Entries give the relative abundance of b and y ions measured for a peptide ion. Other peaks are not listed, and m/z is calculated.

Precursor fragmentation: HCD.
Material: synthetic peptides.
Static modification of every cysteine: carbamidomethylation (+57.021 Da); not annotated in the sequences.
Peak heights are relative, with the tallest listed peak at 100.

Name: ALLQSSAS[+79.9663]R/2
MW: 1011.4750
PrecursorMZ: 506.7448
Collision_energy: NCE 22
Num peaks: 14
175.119 4 y1
185.128 78 b2
298.213 53 b3
342.117 3 y2
413.154 5 y3
414.684 97 y7++
426.271 27 b4
471.226 13 y8++
500.186 21 y4
513.303 13 b5
587.219 100 y5
671.372 2 b7
715.277 30 y6
828.361 68 y7

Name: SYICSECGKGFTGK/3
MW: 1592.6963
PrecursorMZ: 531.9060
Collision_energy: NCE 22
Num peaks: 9
251.103 30 b2
364.187 5 b3
427.713 1 y8++
492.234 2 y9++
535.750 15 y10++
615.766 69 y11++
672.308 100 y12++
753.839 2 y13++
1070.494 1 y10

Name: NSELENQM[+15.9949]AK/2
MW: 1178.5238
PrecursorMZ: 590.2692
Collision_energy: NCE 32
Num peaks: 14
147.113 10 y1
202.082 92 b2
218.150 11 y2
331.125 65 b3
365.185 23 y3
425.210 10 y7++
444.209 8 b4
493.244 16 y4
533.248 4 y9++
607.287 68 y5
736.329 98 y6
849.413 100 y7
978.456 38 y8
1065.488 8 y9

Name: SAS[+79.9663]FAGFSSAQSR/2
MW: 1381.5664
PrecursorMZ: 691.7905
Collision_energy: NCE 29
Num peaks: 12
159.076 7 b2
175.119 5 y1
262.151 5 y2
326.075 5 b3
390.210 4 y3
461.247 8 y4
548.279 17 y5
635.311 47 y6
782.379 24 y7
839.401 100 y8
910.438 50 y9
1057.506 9 y10

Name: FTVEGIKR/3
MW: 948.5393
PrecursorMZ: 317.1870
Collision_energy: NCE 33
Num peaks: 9
175.119 66 y1
237.163 5 y4++
301.685 3 y5++
303.214 15 y2
351.219 6 y6++
416.298 5 y3
473.319 56 y4
602.362 100 y5
701.430 6 y6

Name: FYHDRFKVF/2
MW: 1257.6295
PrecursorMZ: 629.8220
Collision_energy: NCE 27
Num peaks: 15
166.086 11 y1
265.155 12 y2
311.139 3 b2
448.198 9 b3
474.756 48 y7++
497.748 55 b7++
547.283 100 b8++
556.288 19 y8++
563.225 6 b4
696.419 7 y5
719.326 5 b5
811.446 18 y6
866.394 4 b6
948.505 24 y7
994.489 23 b7

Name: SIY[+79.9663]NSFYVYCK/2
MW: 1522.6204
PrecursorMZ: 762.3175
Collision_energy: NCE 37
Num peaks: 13
147.113 16 y1
201.123 32 b2
307.143 91 y2
444.153 23 b3
470.207 100 y3
558.196 5 b4
569.275 37 y4
645.228 6 b5
732.339 29 y5
879.407 13 y6
966.439 13 y7
1080.482 9 y8
1323.512 11 y9

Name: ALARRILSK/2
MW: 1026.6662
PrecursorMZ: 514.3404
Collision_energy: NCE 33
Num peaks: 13
147.113 54 y1
185.128 54 b2
234.145 85 y2
284.688 38 b5++
341.230 15 b6++
347.229 15 y3
397.772 62 b7++
412.267 15 b4
422.280 15 y7++
441.288 100 b8++
460.313 15 y4
568.368 15 b5
616.414 15 y5

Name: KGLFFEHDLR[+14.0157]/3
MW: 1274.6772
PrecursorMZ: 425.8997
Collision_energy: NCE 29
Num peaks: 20
186.124 2 b2
189.135 18 y1
277.656 71 y4++
299.208 3 b3
302.219 55 y2
342.177 11 y5++
415.711 50 y6++
417.246 90 y3
430.227 4 b7++
446.276 16 b4
487.740 3 b8++
489.246 89 y7++
545.788 19 y8++
554.305 98 y4
574.298 100 y9++
593.345 12 b5
683.347 72 y5
722.387 9 b6
830.416 73 y6
977.484 29 y7

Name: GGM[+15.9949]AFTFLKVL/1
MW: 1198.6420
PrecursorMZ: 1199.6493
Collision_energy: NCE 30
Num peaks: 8
262.086 37 b3
333.123 38 b4
359.265 51 y3
480.191 32 b5
581.239 37 b6
728.307 55 b7
841.391 46 b8
1068.555 100 b10

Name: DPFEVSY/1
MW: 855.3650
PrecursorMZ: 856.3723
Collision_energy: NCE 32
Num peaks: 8
182.081 4 y1
213.087 28 b2
269.113 12 y2
360.155 52 b3
368.182 2 y3
489.198 100 b4
588.266 21 b5
675.298 5 b6